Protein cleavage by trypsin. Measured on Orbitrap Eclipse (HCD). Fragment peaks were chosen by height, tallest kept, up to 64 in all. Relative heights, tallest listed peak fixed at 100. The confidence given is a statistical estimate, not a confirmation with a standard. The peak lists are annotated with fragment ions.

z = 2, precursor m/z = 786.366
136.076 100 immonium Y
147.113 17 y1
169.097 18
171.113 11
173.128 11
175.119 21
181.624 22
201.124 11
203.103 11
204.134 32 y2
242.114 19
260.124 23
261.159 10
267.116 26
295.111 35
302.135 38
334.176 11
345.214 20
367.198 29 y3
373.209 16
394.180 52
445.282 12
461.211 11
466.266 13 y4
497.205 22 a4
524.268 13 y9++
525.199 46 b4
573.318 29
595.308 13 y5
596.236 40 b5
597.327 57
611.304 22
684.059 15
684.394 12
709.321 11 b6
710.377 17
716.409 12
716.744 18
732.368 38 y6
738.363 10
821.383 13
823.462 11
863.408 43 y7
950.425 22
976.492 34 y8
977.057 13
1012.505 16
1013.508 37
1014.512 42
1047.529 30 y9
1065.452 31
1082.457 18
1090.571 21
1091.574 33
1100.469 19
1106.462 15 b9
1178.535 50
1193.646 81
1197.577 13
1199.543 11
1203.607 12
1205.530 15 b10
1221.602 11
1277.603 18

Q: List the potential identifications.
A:
  [Gln->pyro-Glu]-QSYYALMHEVYGK, probability 0.99
Probable second peptide in the scan: M[Oxidation]FVLDEADEMLSR/2 at m/z 786.36, with 175.119: y1; 295.111: b2; 394.180: b3; 821.383: y7; 950.425: y8; 1065.452: y9; 1178.535: y10; 1277.603: y11